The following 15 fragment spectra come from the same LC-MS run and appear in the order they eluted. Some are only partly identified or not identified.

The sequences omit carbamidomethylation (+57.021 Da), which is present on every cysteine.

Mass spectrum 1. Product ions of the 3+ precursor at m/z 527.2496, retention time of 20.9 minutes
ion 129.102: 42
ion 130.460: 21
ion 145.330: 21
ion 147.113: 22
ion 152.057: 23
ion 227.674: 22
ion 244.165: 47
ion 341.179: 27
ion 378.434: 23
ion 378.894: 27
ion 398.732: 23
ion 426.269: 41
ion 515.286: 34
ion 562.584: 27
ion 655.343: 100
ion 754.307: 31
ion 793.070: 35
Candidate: KKEEPSQNDIS[+79.9663]PK (confidence 0.98)
Precursor error: -1.3 ppm
Peaks accounted for: 129.10: b2^2 | 147.11: y1 | 244.17: y2 | 341.18: b6-H2O^2 | 426.27: y4-H3PO4 | 515.29: b4 | 655.34: y6-H3PO4

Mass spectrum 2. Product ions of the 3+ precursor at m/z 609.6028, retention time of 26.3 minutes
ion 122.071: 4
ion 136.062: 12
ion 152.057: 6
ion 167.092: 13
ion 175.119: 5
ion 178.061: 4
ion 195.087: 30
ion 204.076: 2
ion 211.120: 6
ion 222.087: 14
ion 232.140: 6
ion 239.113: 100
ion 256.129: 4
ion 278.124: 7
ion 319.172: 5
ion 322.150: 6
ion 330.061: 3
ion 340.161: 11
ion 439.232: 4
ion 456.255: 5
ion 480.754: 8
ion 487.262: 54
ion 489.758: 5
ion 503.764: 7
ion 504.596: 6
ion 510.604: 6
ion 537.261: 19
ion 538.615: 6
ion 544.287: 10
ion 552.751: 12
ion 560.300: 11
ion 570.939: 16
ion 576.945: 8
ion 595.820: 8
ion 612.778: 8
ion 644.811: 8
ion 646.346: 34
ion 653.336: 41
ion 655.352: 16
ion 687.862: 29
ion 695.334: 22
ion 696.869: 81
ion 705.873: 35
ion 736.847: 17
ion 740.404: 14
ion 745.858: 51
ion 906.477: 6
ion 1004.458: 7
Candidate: THTTALAGRS[+79.9663]PS[+79.9663]PASGR (confidence 0.99)
Precursor error: -0.4 ppm
Peaks accounted for: 175.12: y1 | 211.12: a2 | 232.14: y2 | 239.11: b2 | 256.13: internal PAS | 319.17: y3 | 322.15: b3-H2O | 340.16: b3 | 487.26: y5 | 489.76: b10-H3PO4^2 | 552.75: y11-H3PO4^2 | 576.95: parent-H3PO4^3 | 644.81: y13-H3PO4^2 | 653.34: y7-H3PO4 | 695.33: y14-H3PO4^2 | 745.86: y15-H3PO4^2

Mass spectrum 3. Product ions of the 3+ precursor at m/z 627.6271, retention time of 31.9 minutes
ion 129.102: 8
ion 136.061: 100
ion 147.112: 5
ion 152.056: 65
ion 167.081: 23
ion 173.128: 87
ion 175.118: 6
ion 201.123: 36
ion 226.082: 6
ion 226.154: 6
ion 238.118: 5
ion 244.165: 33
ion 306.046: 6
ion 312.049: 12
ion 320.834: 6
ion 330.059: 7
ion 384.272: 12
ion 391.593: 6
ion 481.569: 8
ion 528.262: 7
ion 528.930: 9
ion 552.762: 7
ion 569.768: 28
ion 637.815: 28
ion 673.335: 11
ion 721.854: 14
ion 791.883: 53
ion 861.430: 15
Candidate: SLAS[+79.9663]PAGLQDGSAQHHPK (confidence 0.90)
Precursor error: +0.9 ppm
Peaks accounted for: 129.10: y1-H2O | 147.11: y1 | 173.13: a2 | 201.12: b2 | 226.15: y2-H2O | 244.17: y2 | 552.76: y10^2 | 637.82: y12^2 | 673.34: y13^2 | 721.85: y14^2 | 791.88: y16-H3PO4^2 | 861.43: y8

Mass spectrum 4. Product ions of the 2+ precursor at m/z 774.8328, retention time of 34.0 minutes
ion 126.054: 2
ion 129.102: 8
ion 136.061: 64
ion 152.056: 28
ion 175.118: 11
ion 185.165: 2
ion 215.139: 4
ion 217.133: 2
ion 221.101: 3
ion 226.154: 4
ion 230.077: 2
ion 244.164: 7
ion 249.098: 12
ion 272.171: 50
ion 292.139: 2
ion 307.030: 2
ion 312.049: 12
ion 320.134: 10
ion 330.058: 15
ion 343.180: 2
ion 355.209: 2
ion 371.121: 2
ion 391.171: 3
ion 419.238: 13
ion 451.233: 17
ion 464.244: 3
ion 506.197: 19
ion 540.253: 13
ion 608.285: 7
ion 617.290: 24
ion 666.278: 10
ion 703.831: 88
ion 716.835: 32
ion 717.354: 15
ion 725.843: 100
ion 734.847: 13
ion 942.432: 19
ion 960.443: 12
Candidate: [-17.0265]-QHAADT[+79.9663]SEARPFR (confidence 0.50) / [-17.0265]-QHAADTS[+79.9663]EARPFR (confidence 0.45)
Peaks accounted for (top candidate): 175.12: y1 | 221.10: a2 | 249.10: b2 | 292.14: a3 | 320.13: b3 | 391.17: b4 | 419.24: y3 | 506.20: b5 | 725.84: parent-H3PO4^2

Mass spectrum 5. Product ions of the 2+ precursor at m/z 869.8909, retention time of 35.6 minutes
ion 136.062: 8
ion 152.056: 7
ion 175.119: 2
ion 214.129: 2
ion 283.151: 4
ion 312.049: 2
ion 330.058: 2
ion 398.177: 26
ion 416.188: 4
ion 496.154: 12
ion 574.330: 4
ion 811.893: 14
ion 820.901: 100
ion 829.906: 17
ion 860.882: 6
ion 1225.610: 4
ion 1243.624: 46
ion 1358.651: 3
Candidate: RGS[+79.9663]DPASGEVEASQLR (confidence 0.90)
Precursor error: -0.6 ppm
Peaks accounted for: 175.12: y1 | 214.13: b2 | 283.15: b3-H3PO4 | 398.18: b4-H3PO4 | 496.15: b4 | 574.33: y5 | 820.90: parent-H3PO4^2 | 860.88: parent-H2O^2 | 1225.61: y12-H2O | 1243.62: y12 | 1358.65: y13

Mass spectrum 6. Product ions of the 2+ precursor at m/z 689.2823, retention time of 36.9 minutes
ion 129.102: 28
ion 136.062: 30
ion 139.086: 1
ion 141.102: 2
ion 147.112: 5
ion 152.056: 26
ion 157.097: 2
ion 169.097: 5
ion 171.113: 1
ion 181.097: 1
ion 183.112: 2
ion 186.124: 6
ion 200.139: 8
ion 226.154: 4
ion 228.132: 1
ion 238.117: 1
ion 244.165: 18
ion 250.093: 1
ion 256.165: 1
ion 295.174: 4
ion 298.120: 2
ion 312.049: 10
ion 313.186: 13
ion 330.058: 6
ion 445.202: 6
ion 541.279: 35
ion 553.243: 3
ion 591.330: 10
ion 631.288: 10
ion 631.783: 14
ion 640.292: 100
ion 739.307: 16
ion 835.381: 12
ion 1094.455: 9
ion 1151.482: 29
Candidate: KGSGDYMPMS[+79.9663]PK (confidence 0.99)
Precursor error: -0.4 ppm
Peaks accounted for: 129.10: y1-H2O | 147.11: y1 | 169.10: b2-NH3 | 186.12: b2 | 226.15: y2-H2O | 244.17: y2 | 313.19: y3-H3PO4 | 445.20: b5 | 541.28: y5-H3PO4 | 640.29: parent-H3PO4^2 | 739.31: b7 | 835.38: y7-H3PO4 | 1094.46: y10-H3PO4 | 1151.48: y11-H3PO4

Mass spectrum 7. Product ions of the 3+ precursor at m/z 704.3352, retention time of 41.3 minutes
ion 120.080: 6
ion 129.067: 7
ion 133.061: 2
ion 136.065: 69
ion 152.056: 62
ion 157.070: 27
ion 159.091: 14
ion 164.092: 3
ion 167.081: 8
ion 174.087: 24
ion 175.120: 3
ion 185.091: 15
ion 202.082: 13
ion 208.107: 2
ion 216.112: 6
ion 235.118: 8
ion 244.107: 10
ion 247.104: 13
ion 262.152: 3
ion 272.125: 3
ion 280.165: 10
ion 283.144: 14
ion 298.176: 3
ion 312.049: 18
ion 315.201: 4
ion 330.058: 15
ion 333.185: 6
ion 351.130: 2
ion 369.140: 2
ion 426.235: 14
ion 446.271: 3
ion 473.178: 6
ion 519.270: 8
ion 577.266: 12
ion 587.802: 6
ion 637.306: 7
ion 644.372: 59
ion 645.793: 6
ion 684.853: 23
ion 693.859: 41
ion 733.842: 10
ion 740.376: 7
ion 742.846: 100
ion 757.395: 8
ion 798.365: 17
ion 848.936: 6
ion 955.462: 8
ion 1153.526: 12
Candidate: NSPSLQPPHPGSST[+79.9663]PTLASR (confidence 0.60) / NSPSLQPPHPGSS[+79.9663]TPTLASR (confidence 0.25) / NSPSLQPPHPGS[+79.9663]STPTLASR (confidence 0.15)
Peaks accounted for (top candidate): 167.08: internal SP-H2O | 174.09: a2 | 175.12: y1 | 185.09: internal SP | 202.08: b2 | 235.12: internal PH | 262.15: y2 | 272.13: internal SPS | 280.17: internal PSL-H2O | 298.18: internal PSL | 333.19: y3 | 369.14: b4-NH3 | 426.24: internal PSLQ | 446.27: y4 | 577.27: y11^2 | 637.31: y18^3 | 644.37: y6 | 645.79: y12^2 | 693.86: y14-H3PO4^2 | 742.85: y14^2 | 798.37: y15-NH3^2 | 955.46: y18^2 | 1153.53: y11

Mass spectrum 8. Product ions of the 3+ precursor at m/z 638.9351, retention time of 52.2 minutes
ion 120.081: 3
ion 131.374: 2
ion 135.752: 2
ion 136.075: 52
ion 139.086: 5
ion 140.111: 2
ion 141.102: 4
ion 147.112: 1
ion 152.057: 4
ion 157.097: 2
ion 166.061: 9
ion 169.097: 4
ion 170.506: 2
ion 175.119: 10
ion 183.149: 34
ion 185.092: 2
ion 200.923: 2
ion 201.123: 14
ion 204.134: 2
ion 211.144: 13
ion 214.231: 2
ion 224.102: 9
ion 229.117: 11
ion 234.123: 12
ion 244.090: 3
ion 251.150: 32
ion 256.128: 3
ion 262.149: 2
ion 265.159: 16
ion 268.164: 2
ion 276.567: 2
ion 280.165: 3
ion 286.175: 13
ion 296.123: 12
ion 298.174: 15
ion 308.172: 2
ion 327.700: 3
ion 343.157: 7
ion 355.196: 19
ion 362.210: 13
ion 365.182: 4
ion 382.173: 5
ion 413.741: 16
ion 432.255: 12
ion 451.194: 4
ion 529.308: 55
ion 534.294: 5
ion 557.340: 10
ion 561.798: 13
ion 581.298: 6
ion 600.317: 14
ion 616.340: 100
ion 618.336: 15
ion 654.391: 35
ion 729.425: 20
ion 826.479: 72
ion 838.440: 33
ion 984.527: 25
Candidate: S[+79.9663]SSVGSSSS[+79.9663]YPISPAVSR (confidence 0.05) / S[+79.9663]SSVGSSS[+79.9663]SYPISPAVSR (confidence 0.05) / SS[+79.9663]SVGSSS[+79.9663]SYPISPAVSR (confidence 0.05) / S[+79.9663]SSVGSS[+79.9663]SSYPISPAVSR (confidence 0.05)
Peaks accounted for (top candidate): 136.08: immonium Y | 141.10: internal PA-CO | 157.10: internal VG | 169.10: internal PA | 175.12: y1 | 183.15: internal PI-CO | 185.09: internal SP | 201.12: internal IS | 211.14: internal PI | 244.09: b3-H3PO4 | 256.13: internal SPA | 262.15: y2 | 265.16: y5^2 | 268.16: internal PAV | 280.17: internal PIS-H2O | 298.17: internal PIS | 343.16: b4-H3PO4 | 355.20: internal SPAV | 413.74: y8^2 | 432.26: y4 | 529.31: y5 | 616.34: y6 | 729.43: y7 | 826.48: y8

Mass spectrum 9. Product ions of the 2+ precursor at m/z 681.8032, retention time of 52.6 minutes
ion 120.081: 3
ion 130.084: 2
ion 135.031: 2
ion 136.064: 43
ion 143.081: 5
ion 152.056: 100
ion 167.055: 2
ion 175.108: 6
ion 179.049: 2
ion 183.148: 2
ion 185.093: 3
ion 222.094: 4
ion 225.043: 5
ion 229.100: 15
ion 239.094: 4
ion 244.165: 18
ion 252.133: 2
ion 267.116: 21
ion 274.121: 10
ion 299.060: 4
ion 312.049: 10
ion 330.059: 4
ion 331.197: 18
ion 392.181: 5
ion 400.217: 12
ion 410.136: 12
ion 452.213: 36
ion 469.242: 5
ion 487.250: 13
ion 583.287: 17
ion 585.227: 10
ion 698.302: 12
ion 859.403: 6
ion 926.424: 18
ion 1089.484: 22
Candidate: AAMYDIISS[+79.9663]PSK (confidence 0.95)
Precursor error: -1.4 ppm
Peaks accounted for: 130.08: y1-NH3 | 143.08: b2 | 274.12: b3 | 331.20: y3 | 392.18: internal YDI | 400.22: y4-H3PO4 | 410.14: internal MYD | 487.25: y5-H3PO4 | 585.23: y5 | 698.30: y6 | 926.42: y8 | 1089.48: y9

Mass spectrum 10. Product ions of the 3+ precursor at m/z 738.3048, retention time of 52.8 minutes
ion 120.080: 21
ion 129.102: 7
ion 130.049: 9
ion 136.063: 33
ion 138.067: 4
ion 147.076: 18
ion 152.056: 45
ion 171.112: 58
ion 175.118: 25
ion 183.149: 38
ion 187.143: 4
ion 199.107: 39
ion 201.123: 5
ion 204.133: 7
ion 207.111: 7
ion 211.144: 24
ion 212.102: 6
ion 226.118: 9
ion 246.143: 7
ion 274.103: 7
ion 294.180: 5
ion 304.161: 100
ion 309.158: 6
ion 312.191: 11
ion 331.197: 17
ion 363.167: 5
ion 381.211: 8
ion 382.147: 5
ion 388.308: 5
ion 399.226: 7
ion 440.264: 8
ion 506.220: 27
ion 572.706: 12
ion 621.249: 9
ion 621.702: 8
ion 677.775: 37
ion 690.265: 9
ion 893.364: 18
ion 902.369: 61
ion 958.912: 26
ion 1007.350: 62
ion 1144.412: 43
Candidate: TPLSFTNPLHSDDS[+79.9663]DSDER (confidence 0.85) / TPLSFTNPLHS[+79.9663]DDSDSDER (confidence 0.10)
Precursor error: -1.4 ppm
Peaks accounted for (top candidate): 120.08: immonium F | 171.11: a2 | 175.12: y1 | 183.15: internal PL-CO | 199.11: b2 | 201.12: internal LS | 211.14: internal PL | 212.10: internal NP | 294.18: b3-H2O | 304.16: y2 | 312.19: b3 | 363.17: internal FTN | 381.21: b4-H2O | 399.23: b4 | 506.22: y4 | 572.71: y10-H3PO4^2 | 621.25: y5 | 621.70: y10^2 | 677.78: y12-H3PO4^2 | 690.27: y6-H3PO4 | 902.37: y16-H3PO4^2 | 958.91: y17-H3PO4^2 | 1007.35: y9-H3PO4 | 1144.41: y10-H3PO4

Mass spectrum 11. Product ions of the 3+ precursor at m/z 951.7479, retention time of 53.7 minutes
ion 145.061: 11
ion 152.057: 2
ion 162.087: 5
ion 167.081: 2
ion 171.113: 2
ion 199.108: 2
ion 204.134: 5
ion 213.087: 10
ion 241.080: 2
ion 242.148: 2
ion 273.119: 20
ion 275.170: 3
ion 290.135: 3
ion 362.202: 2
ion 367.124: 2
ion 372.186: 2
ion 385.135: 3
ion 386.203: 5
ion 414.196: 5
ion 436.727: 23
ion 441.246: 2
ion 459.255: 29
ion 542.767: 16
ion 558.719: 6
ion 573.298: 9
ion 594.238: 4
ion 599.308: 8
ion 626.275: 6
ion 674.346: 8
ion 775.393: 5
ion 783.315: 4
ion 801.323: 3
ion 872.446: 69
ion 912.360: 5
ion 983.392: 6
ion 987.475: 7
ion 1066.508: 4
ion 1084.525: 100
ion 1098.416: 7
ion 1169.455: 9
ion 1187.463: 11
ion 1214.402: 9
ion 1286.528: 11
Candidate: EEGSLS[+79.9663]DTEADAVSGQLPDPTTNPSAGK (confidence 0.45) / EEGS[+79.9663]LSDTEADAVSGQLPDPTTNPSAGK (confidence 0.40) / EEGSLSDT[+79.9663]EADAVSGQLPDPTTNPSAGK (confidence 0.15)
Peaks accounted for (top candidate): 145.06: internal GS | 171.11: internal AV | 199.11: internal PT | 204.13: y2 | 213.09: internal PD | 241.08: b2-H2O | 242.15: internal QL | 273.12: internal SGQ | 275.17: y3 | 362.20: y4 | 372.19: internal VSGQ | 385.14: b4-H2O | 386.20: internal SGQL | 414.20: internal PTTN | 436.73: y9^2 | 441.25: y5-H2O | 459.26: y5 | 542.77: y11^2 | 573.30: y6 | 599.31: y12^2 | 626.28: internal PDPTTN | 674.35: y7 | 775.39: y8 | 801.32: b8-H3PO4 | 872.45: y9 | 987.48: y10 | 1066.51: y11-H2O | 1084.53: y11 | 1187.46: b12-H3PO4 | 1214.40: b11 | 1286.53: b13-H3PO4

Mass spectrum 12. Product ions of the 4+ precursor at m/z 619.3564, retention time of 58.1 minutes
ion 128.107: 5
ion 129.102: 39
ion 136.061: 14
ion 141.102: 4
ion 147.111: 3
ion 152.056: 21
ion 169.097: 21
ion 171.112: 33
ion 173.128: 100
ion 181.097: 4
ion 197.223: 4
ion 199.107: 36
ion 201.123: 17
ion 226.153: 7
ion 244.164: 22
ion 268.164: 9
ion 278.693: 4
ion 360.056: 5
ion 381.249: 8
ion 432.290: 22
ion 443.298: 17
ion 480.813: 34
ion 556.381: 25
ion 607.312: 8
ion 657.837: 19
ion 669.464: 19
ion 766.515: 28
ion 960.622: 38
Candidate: SLPTPAVLLS[+79.9663]PTKEPPPLLAKPK (confidence 0.55) / SLPT[+79.9663]PAVLLSPTKEPPPLLAKPK (confidence 0.25) / SLPTPAVLLSPT[+79.9663]KEPPPLLAKPK (confidence 0.05)
Peaks accounted for (top candidate): 129.10: y1-H2O | 141.10: internal PA-CO | 147.11: y1 | 169.10: internal PA | 171.11: internal AV | 173.13: a2 | 181.10: internal PT-H2O | 199.11: internal PT | 201.12: b2 | 226.15: y2-H2O | 244.16: y2 | 268.16: internal PAV | 278.69: y5^2 | 381.25: internal PAVL | 432.29: y8^2 | 443.30: y4 | 480.81: y9^2 | 556.38: y5 | 669.46: y6 | 766.52: y7 | 960.62: y9

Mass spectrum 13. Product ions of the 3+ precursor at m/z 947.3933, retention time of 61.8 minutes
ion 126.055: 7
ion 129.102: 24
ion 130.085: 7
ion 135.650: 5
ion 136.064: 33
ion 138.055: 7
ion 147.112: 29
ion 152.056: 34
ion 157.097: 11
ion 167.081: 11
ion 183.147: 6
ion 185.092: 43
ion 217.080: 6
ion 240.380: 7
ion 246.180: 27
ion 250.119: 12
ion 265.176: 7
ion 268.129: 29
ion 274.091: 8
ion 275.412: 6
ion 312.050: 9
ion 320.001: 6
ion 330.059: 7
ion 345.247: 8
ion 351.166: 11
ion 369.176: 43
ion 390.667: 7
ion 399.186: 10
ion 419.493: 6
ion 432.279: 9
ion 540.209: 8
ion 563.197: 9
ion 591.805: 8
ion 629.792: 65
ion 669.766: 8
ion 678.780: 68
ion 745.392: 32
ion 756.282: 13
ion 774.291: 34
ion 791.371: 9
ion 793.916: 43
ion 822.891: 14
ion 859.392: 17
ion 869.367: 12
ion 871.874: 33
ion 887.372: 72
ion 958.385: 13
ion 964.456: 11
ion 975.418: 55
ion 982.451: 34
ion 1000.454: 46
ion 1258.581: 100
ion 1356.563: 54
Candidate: DSGSDTAS[+79.9663]AIIPSTTPSVDS[+79.9663]DDESVVK (confidence 0.50) / DSGS[+79.9663]DTASAIIPSTTPSVDS[+79.9663]DDESVVK (confidence 0.15) / DS[+79.9663]GSDTASAIIPSTTPSVDS[+79.9663]DDESVVK (confidence 0.10) / DSGSDT[+79.9663]ASAIIPSTTPSVDS[+79.9663]DDESVVK (confidence 0.10)
Peaks accounted for (top candidate): 129.10: y1-H2O | 130.09: y1-NH3 | 147.11: y1 | 157.10: internal PS-CO | 167.08: internal PS-H2O | 185.09: internal PS | 217.08: internal DT | 246.18: y2 | 345.25: y3 | 399.19: internal PSVD | 432.28: y4 | 563.20: b6 | 629.79: y12-H3PO4^2 | 669.77: y12-H2O^2 | 678.78: y12^2 | 774.29: b9-H3PO4 | 791.37: y7 | 822.89: y16-H3PO4^2 | 871.87: y16^2 | 887.37: b10-H3PO4 | 958.39: y8 | 975.42: y9-H3PO4 | 1000.45: b11-H3PO4 | 1258.58: y12-H3PO4 | 1356.56: y12

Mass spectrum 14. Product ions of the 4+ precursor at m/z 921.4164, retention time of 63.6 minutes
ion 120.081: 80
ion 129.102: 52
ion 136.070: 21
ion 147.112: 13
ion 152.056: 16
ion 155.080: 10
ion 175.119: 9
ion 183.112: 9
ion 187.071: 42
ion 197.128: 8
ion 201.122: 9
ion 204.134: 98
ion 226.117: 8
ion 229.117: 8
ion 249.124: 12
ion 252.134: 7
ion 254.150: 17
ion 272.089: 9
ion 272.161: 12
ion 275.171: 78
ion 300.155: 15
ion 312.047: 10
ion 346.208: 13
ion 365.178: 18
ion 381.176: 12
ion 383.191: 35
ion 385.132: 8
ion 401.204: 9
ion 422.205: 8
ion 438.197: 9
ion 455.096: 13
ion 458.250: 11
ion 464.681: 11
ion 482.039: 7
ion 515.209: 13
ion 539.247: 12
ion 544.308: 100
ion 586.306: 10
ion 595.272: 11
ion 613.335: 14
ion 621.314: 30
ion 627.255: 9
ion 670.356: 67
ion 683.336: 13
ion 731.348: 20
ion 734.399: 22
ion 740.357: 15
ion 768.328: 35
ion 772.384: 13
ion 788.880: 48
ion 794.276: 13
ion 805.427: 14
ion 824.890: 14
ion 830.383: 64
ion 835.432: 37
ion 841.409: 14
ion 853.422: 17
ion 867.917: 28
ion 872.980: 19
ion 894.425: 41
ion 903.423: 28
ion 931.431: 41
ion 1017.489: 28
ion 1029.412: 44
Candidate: EGITGPPADSSKPIGPDDAIDALSSDFTCGS[+79.9663]PTAAGK (confidence 0.90)
Precursor error: -0.8 ppm
Peaks accounted for: 120.08: immonium F | 129.10: y1-H2O | 147.11: y1 | 155.08: internal GP | 183.11: internal LS-H2O | 187.07: b2 | 201.12: internal LS | 204.13: y2 | 229.12: internal ID | 249.12: internal FT | 252.13: internal GPP | 272.16: a3 | 275.17: y3 | 300.16: b3 | 346.21: y4 | 381.18: internal PPAD | 383.19: b4-H2O | 401.20: b4 | 464.68: y9^2 | 515.21: y10^2 | 544.31: y6 | 595.27: internal PIGPDD | 613.34: y7-H3PO4 | 670.36: y8-H3PO4 | 768.33: y8 | 830.38: y9-H3PO4 | 867.92: b18^2 | 894.43: b19-H2O^2 | 903.42: b19^2 | 931.43: y10-H3PO4 | 1017.49: b21^2 | 1029.41: y10

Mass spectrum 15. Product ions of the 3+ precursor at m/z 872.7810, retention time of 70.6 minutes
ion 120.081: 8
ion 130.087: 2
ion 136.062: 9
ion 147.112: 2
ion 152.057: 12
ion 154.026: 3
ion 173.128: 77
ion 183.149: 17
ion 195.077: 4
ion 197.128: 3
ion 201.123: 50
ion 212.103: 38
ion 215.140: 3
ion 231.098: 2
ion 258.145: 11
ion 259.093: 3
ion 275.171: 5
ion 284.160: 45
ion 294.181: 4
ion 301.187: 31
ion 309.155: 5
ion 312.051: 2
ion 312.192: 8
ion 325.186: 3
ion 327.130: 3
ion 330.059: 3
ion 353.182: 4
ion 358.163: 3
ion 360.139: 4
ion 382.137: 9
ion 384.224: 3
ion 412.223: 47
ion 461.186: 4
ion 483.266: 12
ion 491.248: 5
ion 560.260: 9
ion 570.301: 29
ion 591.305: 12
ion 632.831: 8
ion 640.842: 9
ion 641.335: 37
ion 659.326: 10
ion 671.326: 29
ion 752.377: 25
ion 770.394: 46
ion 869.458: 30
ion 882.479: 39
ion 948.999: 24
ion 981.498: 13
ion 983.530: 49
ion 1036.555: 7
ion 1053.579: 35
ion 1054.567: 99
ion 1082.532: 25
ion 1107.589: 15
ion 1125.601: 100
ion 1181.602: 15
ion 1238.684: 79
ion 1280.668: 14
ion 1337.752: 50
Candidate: SLT[+79.9663]QPITTEEVVIAATLQASAHQK (confidence 0.85) / S[+79.9663]LTQPITTEEVVIAATLQASAHQK (confidence 0.15)
Precursor error: +0.2 ppm
Peaks accounted for (top candidate): 130.09: y1-NH3 | 147.11: y1 | 173.13: a2 | 197.13: internal IT-H2O | 201.12: b2 | 215.14: internal IT | 231.10: internal TE | 258.15: y2-NH3 | 259.09: internal EE | 275.17: y2 | 284.16: b3-H3PO4 | 294.18: internal PIT-H2O | 312.19: internal PIT | 358.16: internal EEV | 360.14: internal TEE | 382.14: b3 | 461.19: internal TTEE | 483.27: y4 | 570.30: y5 | 641.34: y6 | 671.33: internal PITTEE | 882.48: y8 | 949.00: y18^2 | 983.53: y9 | 1036.56: y10-H2O | 1054.57: y10 | 1082.53: b10-H3PO4 | 1107.59: y11-H2O | 1125.60: y11 | 1181.60: b11-H3PO4 | 1238.68: y12 | 1280.67: b12-H3PO4 | 1337.75: y13

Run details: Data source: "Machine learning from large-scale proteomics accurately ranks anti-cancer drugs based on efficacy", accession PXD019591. Sample origin: Homo sapiens. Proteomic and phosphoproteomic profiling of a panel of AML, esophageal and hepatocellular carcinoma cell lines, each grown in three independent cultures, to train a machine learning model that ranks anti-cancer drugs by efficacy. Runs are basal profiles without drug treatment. Sample conditions: material: cancer cell line. The proteins had been digested by trypsin. Acquisition was done on Q Exactive Plus.